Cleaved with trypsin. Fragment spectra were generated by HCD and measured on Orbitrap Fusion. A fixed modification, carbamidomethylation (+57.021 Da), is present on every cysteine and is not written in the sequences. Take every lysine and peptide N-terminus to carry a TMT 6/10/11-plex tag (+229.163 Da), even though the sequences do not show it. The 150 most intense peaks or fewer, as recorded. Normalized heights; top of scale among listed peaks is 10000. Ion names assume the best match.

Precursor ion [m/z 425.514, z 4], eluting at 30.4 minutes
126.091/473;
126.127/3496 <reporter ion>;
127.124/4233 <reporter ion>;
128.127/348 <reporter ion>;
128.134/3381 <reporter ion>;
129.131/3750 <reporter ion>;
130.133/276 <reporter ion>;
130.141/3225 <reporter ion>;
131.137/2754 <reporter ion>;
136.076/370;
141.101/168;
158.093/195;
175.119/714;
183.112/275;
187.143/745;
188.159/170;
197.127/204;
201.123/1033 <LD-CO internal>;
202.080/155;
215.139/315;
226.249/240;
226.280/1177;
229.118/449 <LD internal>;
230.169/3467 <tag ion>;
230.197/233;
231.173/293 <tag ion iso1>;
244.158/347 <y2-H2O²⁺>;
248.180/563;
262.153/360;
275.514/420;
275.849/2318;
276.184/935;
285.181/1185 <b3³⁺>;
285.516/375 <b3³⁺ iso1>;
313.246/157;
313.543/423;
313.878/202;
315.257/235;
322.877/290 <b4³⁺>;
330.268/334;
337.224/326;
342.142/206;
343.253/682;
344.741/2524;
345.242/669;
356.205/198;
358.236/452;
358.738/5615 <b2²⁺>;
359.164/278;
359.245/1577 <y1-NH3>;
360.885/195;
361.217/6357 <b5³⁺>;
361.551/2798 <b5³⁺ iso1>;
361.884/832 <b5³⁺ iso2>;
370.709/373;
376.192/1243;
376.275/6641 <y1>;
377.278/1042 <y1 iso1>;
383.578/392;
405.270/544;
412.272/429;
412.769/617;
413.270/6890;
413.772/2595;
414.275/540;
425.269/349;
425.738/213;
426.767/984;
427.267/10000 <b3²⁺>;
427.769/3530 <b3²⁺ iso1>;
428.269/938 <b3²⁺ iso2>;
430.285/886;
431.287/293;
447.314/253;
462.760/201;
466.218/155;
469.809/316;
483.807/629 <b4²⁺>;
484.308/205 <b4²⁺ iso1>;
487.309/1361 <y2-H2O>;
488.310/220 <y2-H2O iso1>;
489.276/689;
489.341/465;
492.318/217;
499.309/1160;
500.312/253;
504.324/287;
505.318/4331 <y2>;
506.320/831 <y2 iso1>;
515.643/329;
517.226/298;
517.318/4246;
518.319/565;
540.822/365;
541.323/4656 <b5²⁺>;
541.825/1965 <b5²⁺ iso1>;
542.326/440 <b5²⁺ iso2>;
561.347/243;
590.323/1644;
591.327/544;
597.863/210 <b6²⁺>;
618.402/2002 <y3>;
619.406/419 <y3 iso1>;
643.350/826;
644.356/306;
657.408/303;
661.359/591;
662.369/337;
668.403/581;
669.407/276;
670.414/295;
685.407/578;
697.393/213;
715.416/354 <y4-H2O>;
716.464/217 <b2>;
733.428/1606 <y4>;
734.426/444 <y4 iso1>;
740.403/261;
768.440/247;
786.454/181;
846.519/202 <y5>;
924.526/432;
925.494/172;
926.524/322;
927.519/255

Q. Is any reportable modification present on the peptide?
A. Negative.

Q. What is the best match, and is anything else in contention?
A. EKHLDLEK [0.99]

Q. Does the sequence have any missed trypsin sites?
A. 1: after K2.